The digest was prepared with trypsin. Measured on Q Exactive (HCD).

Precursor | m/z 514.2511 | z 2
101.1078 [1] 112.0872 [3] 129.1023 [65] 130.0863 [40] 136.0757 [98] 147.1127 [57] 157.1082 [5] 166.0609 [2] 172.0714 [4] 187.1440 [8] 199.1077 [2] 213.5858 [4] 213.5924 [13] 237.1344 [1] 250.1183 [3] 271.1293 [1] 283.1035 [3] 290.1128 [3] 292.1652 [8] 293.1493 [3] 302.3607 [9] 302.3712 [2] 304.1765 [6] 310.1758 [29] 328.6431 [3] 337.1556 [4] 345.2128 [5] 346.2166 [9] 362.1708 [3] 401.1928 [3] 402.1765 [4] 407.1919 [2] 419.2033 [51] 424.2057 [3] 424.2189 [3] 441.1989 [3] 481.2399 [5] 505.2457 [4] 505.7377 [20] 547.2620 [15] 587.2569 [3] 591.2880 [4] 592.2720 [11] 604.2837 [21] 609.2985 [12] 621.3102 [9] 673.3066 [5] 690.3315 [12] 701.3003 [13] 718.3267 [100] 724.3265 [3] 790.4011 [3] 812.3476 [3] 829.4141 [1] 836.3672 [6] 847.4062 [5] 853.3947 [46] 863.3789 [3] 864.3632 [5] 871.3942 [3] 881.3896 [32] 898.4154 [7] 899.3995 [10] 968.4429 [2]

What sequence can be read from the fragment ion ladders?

The precursor appears at m/z 514.2511 with charge 2+; its neutral mass is 1026.488 Da.

y series | from C-terminus | start H2O + H+ (19.018):
y1 147.1127: +128.0949 = K
y2 310.1758: +163.0631 = Y
y3 424.2189: +114.0431 = N
y4 481.2399: +57.0210 = G
y5 609.2985: +128.0586 = Q
y6 724.3265: +115.0280 = D
y7 871.3942: +147.0677 = F
Last y -> MH+ (whole peptide): 156.10 = R

b series | from N-terminus | start H+ (1.007):
b2 304.1765: +303.1692 = possibly F + R
b3 419.2033: +115.0268 = D
b4 547.2620: +128.0587 = Q
b5 604.2837: +57.0217 = G
b6 718.3267: +114.0430 = N
b7 881.3896: +163.0629 = Y
From the last b ion up to MH+ less water: 128.09 = K

The matching peptide is RFDQGNYK; 1026.488 Da is its calculated mass.

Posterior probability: 99%
Interpreted peaks: 101.11: immonium K; 112.09: immonium R-NH3; 129.10: y1-H2O; 130.09: y1-NH3; 136.08: immonium Y; 147.11: y1; 172.07: int(GN); 292.17: y2-H2O; 293.15: y2-NH3; 304.18: b2; 310.18: y2; 401.19: b3-H2O; 402.18: b3-NH3; 407.19: y3-NH3; 419.20: b3; 424.22: y3; 441.20: b7^2; 481.24: y4; 505.25: p-H2O^2; 505.74: p-NH3^2; 547.26: b4; 587.26: b5-NH3; 592.27: y5-NH3; 604.28: b5; 609.30: y5; 690.33: a6; 701.30: b6-NH3; 718.33: b6; 724.33: y6; 853.39: a7; 863.38: b7-H2O; 864.36: b7-NH3; 871.39: y7; 881.39: b7